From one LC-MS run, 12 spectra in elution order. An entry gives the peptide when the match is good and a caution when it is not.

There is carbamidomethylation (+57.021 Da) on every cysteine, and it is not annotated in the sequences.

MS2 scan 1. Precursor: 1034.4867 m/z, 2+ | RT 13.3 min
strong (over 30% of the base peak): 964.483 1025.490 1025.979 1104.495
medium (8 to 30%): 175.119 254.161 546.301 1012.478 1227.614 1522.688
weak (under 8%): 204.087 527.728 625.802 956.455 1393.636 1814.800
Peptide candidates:
1. RPPAQPTTDGNEEEGTVNR 0.90
Chemical formula: C83H134N28O34 | Calculated mass: 2066.9617 Da | Matched intensity: 90% | Precursor neutral mass: 2066.959 Da | Stretches of unproven order: P3-D9, G10-E13, G15-N18
What each peak is:
m/z 175.119: y1
m/z 254.161: b2
m/z 546.301: y5
m/z 956.455: y18++
m/z 964.483: b9
m/z 1025.490: parent-H2O++
m/z 1025.979: parent-NH3++
m/z 1104.495: y10
m/z 1393.636: b13
m/z 1522.688: b14
m/z 1814.800: y17

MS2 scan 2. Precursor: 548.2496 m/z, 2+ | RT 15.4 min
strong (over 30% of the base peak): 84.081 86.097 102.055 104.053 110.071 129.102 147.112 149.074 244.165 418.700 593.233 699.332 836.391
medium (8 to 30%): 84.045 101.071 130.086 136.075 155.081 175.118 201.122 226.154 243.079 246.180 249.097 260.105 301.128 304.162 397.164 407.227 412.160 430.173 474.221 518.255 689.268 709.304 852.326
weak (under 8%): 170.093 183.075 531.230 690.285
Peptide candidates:
1. MQHYEYPK 0.99
Chemical formula: C50H70N12O14S | Calculated mass: 1094.4855 Da | Matched intensity: 80% | Precursor neutral mass: 1094.485 Da | Stretches of unproven order: M1-Q2, Y4-E5
What each peak is:
m/z 84.045: E-H2O immonium
m/z 84.081: K-NH3 immonium
m/z 101.071: Q immonium
m/z 102.055: E immonium
m/z 104.053: M immonium
m/z 110.071: H immonium
m/z 129.102: y1-H2O
m/z 130.086: y1-NH3
m/z 136.075: Y immonium
m/z 147.112: y1
m/z 226.154: y2-H2O
m/z 243.079: b2-NH3
m/z 244.165: y2
m/z 260.105: b2
m/z 301.128: internal HY
m/z 397.164: b3
m/z 407.227: y3
m/z 412.160: internal HYE-H2O
m/z 418.700: y6++
m/z 430.173: internal HYE
m/z 518.255: y4-H2O
m/z 593.233: internal HYEY
m/z 689.268: b5
m/z 699.332: y5
m/z 836.391: y6
m/z 852.326: b6

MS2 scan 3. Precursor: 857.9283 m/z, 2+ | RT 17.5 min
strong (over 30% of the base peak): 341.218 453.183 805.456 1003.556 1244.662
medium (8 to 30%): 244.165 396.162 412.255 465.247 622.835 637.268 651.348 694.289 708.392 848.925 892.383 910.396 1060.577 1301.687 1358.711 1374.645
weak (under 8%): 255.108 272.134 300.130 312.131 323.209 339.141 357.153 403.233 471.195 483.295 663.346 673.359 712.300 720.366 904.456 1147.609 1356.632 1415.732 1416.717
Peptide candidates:
1. GGGGAGGGPSGPTPPGAAAPPK 0.99
Chemical formula: C73H115N23O25 | Calculated mass: 1713.8434 Da | Matched intensity: 92% | Precursor neutral mass: 1713.842 Da | Stretches of unproven order: G1-A5, P12-T13, P14-A17, P21-K22
What each peak is:
m/z 244.165: y2
m/z 272.134: a5
m/z 300.130: b5
m/z 323.209: y3-H2O
m/z 339.141: b6-H2O
m/z 341.218: y3
m/z 357.153: b6
m/z 396.162: b7-H2O
m/z 412.255: y4
m/z 453.183: b8-H2O
m/z 465.247: internal PPGAAA
m/z 471.195: b8
m/z 483.295: y5
m/z 622.835: y14++
m/z 637.268: b10-H2O
m/z 651.348: y15++
m/z 694.289: b11-H2O
m/z 712.300: b11
m/z 805.456: y9
m/z 848.925: parent-H2O++
m/z 892.383: b13-H2O
m/z 910.396: b13
m/z 1003.556: y11
m/z 1060.577: y12
m/z 1147.609: y13
m/z 1244.662: y14
m/z 1301.687: y15
m/z 1356.632: b19-H2O
m/z 1358.711: y16
m/z 1374.645: b19
m/z 1415.732: y17

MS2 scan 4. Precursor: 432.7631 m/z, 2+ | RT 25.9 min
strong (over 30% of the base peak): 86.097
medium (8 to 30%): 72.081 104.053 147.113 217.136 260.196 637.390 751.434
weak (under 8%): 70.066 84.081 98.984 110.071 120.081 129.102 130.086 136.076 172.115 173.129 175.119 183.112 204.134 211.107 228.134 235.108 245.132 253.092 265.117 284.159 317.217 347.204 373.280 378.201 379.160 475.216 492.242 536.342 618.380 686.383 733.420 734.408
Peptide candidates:
1. LNTYIIK 0.99
Chemical formula: C41H69N9O11 | Calculated mass: 863.5117 Da | Matched intensity: 67% | Precursor neutral mass: 863.512 Da | Stretches of unproven order: none
What each peak is:
m/z 84.081: K-NH3 immonium
m/z 86.097: L/I immonium
m/z 129.102: y1-H2O
m/z 130.086: y1-NH3
m/z 136.076: Y immonium
m/z 147.113: y1
m/z 211.107: b2-NH3
m/z 228.134: b2
m/z 260.196: y2
m/z 265.117: internal TY
m/z 373.280: y3
m/z 378.201: internal TYI
m/z 379.160: internal NTY
m/z 475.216: b4-NH3
m/z 492.242: b4
m/z 536.342: y4
m/z 637.390: y5
m/z 733.420: y6-H2O
m/z 734.408: y6-NH3
m/z 751.434: y6

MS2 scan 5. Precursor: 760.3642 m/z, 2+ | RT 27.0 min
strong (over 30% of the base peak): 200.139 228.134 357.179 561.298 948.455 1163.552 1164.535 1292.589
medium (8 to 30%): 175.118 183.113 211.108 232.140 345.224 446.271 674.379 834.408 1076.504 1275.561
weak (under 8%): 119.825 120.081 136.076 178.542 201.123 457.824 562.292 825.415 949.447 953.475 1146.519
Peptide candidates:
1. NLESQNCLDTLGR 0.99
Chemical formula: C60H102N20O24S | Calculated mass: 1518.7097 Da | Matched intensity: 86% | Precursor neutral mass: 1518.714 Da | Stretches of unproven order: N1-L2
What each peak is:
m/z 175.118: y1
m/z 200.139: a2
m/z 211.108: b2-NH3
m/z 228.134: b2
m/z 232.140: y2
m/z 345.224: y3
m/z 357.179: b3
m/z 446.271: y4
m/z 561.298: y5
m/z 674.379: y6
m/z 834.408: y7
m/z 948.455: y8
m/z 1076.504: y9
m/z 1146.519: y10-NH3
m/z 1163.552: y10
m/z 1275.561: y11-NH3
m/z 1292.589: y11

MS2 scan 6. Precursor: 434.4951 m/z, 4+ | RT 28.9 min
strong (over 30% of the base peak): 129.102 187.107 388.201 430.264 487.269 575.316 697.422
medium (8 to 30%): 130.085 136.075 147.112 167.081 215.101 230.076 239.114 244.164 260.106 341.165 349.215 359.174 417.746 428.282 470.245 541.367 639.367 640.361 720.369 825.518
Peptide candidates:
1. KQMVVDVTHPGLPSVK 0.90
Chemical formula: C77H131N21O22S | Calculated mass: 1733.9498 Da | Matched intensity: 80% | Precursor neutral mass: 1733.951 Da | Stretches of unproven order: K1-M3, D6-T8, P10-L12, P13-V15
What each peak is:
m/z 129.102: y1-H2O
m/z 130.085: y1-NH3
m/z 147.112: y1
m/z 187.107: internal SV
m/z 215.101: internal VD
m/z 239.114: internal TH
m/z 260.106: internal QM
m/z 349.215: y7++
m/z 359.174: internal QMV
m/z 388.201: b3
m/z 417.746: y8++
m/z 430.264: y4
m/z 470.245: b4-NH3
m/z 487.269: b4
m/z 575.316: y11++
m/z 697.422: y7

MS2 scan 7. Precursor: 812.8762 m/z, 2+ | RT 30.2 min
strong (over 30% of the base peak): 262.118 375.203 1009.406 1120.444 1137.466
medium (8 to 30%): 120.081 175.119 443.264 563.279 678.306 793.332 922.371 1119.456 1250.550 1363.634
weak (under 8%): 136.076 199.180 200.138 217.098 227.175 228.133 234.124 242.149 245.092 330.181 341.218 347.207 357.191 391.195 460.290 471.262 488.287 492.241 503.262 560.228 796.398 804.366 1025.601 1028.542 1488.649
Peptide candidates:
1. FNLIQSEDDATSER 0.99
Chemical formula: C67H105N19O28 | Calculated mass: 1623.7376 Da | Matched intensity: 93% | Precursor neutral mass: 1623.738 Da | Stretches of unproven order: F1-N2, S12-E13
What each peak is:
m/z 120.081: F immonium
m/z 175.119: y1
m/z 199.180: internal LI-CO
m/z 200.138: internal NL-CO
m/z 227.175: internal LI
m/z 228.133: internal NL
m/z 234.124: a2
m/z 242.149: internal IQ
m/z 245.092: b2-NH3
m/z 262.118: b2
m/z 341.218: internal NLI
m/z 347.207: a3
m/z 357.191: b3-H2O
m/z 375.203: b3
m/z 391.195: y3
m/z 460.290: a4
m/z 471.262: b4-NH3
m/z 488.287: b4
m/z 492.241: y4
m/z 560.228: y10-H2O++
m/z 563.279: y5
m/z 678.306: y6
m/z 793.332: y7
m/z 804.366: parent-NH3++
m/z 922.371: y8
m/z 1009.406: y9
m/z 1119.456: y10-H2O
m/z 1120.444: y10-NH3
m/z 1137.466: y10
m/z 1250.550: y11
m/z 1363.634: y12

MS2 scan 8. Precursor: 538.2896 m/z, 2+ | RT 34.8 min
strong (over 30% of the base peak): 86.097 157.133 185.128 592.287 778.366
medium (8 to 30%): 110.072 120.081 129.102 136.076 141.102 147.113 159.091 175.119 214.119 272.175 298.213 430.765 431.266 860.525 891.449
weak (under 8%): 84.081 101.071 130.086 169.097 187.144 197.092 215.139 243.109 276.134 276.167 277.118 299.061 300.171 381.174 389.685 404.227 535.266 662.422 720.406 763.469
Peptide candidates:
1. AIIWGMQTR 0.99
Chemical formula: C48H78N14O12S | Calculated mass: 1074.5644 Da | Matched intensity: 69% | Precursor neutral mass: 1074.565 Da | Stretches of unproven order: A1-I2
What each peak is:
m/z 86.097: L/I immonium
m/z 101.071: Q immonium
m/z 157.133: a2
m/z 159.091: W immonium
m/z 175.119: y1
m/z 185.128: b2
m/z 272.175: internal IW-CO
m/z 276.167: y2
m/z 298.213: b3
m/z 300.171: internal IW
m/z 381.174: y6-NH3++
m/z 389.685: y6++
m/z 404.227: y3
m/z 535.266: y4
m/z 592.287: y5
m/z 778.366: y6
m/z 891.449: y7

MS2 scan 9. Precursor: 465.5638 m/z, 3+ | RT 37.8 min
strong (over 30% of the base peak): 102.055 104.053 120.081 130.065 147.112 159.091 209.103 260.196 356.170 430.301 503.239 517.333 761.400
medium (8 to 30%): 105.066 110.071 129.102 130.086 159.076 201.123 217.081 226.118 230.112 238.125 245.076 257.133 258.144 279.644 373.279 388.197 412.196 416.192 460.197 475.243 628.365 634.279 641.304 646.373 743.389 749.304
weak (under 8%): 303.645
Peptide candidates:
1. AHFFMDESGILK 0.60
2. AHFFMDESGLLK 0.40
Leucine and isoleucine cannot be told apart here.
Precursor neutral mass: 1393.670 Da
What each peak is for the leading candidate:
m/z 102.055: E immonium
m/z 104.053: M immonium
m/z 110.071: H immonium
m/z 120.081: F immonium
m/z 129.102: y1-H2O
m/z 130.086: y1-NH3
m/z 147.112: y1
m/z 209.103: b2
m/z 217.081: internal ES
m/z 245.076: internal DE
m/z 258.144: internal SGI
m/z 260.196: y2
m/z 356.170: b3
m/z 373.279: y3
m/z 430.301: y4
m/z 475.243: a4
m/z 503.239: b4
m/z 517.333: y5
m/z 628.365: y6-H2O
m/z 634.279: b5
m/z 646.373: y6
m/z 743.389: y7-H2O
m/z 749.304: b6
m/z 761.400: y7

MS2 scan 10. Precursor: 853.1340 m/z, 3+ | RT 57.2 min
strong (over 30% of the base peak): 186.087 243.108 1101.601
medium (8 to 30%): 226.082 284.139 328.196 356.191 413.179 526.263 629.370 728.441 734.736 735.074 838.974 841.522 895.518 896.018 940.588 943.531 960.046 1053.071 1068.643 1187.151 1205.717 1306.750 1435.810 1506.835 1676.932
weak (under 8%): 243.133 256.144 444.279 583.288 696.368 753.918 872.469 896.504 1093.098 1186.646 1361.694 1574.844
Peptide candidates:
1. NAGLPWELGIAETHQVLVLNNLR 0.99
Chemical formula: C115H185N33O33 | Calculated mass: 2556.3813 Da | Matched intensity: 91% | Precursor neutral mass: 2556.380 Da | Stretches of unproven order: N1-A2, G9-I10, L19-R23
What each peak is:
m/z 186.087: b2
m/z 226.082: b3-NH3
m/z 243.108: b3
m/z 243.133: internal EL
m/z 256.144: internal PW-CO
m/z 284.139: internal PW
m/z 328.196: a4
m/z 356.191: b4
m/z 413.179: internal PWE
m/z 526.263: internal LPWE
m/z 583.288: internal PWELG
m/z 629.370: y5
m/z 696.368: internal PWELGI
m/z 728.441: y6
m/z 753.918: y13++
m/z 838.974: y15++
m/z 841.522: y7
m/z 895.518: y16++
m/z 896.018: y16++ iso1
m/z 940.588: y8
m/z 960.046: y17++
m/z 1053.071: y18++
m/z 1068.643: y9
m/z 1093.098: y19-NH3++
m/z 1101.601: y19++
m/z 1186.646: y21++
m/z 1187.151: y21++ iso1
m/z 1205.717: y10
m/z 1306.750: y11
m/z 1435.810: y12
m/z 1506.835: y13
m/z 1676.932: y15

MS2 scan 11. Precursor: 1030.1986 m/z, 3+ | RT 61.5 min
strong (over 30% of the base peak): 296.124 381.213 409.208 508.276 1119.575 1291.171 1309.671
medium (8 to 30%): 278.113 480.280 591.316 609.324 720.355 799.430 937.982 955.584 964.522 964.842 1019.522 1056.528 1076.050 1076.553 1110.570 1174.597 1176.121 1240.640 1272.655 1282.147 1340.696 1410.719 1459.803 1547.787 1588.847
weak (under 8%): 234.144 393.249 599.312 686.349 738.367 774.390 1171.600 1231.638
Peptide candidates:
1. (pyro)-QSPLVTELSLYDIVHTPGVAADLSHIDSK 0.99
Chemical formula: C138H218N34O46 | Calculated mass: 3087.5764 Da | Matched intensity: 89% | Precursor neutral mass: 3087.574 Da | Stretches of unproven order: Q1-P3, D12-V14, P17-V19, A20-D22, H25-D27, S28-K29
What each peak is:
m/z 234.144: y2
m/z 278.113: b3-H2O
m/z 296.124: b3
m/z 381.213: a4
m/z 409.208: b4
m/z 480.280: a5
m/z 508.276: b5
m/z 591.316: b6-H2O
m/z 599.312: y5
m/z 609.324: b6
m/z 686.349: y6
m/z 720.355: b7-H2O
m/z 738.367: b7
m/z 774.390: y15++
m/z 799.430: y7
m/z 937.982: y18++
m/z 1019.522: y19++
m/z 1056.528: y10
m/z 1076.050: y20++
m/z 1076.553: y20++ iso1
m/z 1110.570: y21-H2O++
m/z 1119.575: y21++
m/z 1176.121: y22++
m/z 1231.638: y23-H2O++
m/z 1240.640: y23++
m/z 1282.147: y24-H2O++
m/z 1291.171: y24++
m/z 1309.671: y13
m/z 1340.696: y25++
m/z 1410.719: y14
m/z 1547.787: y15

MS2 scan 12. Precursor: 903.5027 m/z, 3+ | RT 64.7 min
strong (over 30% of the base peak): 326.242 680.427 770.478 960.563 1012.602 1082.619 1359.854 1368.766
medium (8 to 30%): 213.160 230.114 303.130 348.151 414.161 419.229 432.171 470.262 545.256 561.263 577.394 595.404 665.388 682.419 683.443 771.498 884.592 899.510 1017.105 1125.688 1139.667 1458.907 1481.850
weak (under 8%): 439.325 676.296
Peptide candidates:
1. SDTQLMLNPSYVPQHLLVLATVLR 0.90
Chemical formula: C122H202N32O35S | Calculated mass: 2707.4731 Da | Matched intensity: 48% | Precursor neutral mass: 2707.486 Da | Stretches of unproven order: S1-Q4, N8-Y11, P13-L16, V18-R24
What each peak is:
m/z 230.114: internal TQ
m/z 414.161: b4-H2O
m/z 432.171: b4
m/z 545.256: b5
m/z 676.296: b6
m/z 680.427: y12++
m/z 771.498: y7
m/z 884.592: y8
m/z 960.563: y17++
m/z 1017.105: y18++
m/z 1082.619: y19++
m/z 1359.854: y12
m/z 1458.907: y13
Another precursor seems to contribute: IVLLNEILESPILNVK [z=2] - b2 213.160, b3 326.242, b4 439.325, y6 683.443, y7 770.478, y9 1012.602, y10 1125.688, y12 1368.766, y13 1481.850

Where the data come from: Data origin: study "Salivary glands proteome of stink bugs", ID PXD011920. Recorded for this sample: material: salivary glands (mature females); extract: soluble protein, trypsin digest. The proteins were cleaved with trypsin. These spectra were measured on Q Exactive Plus.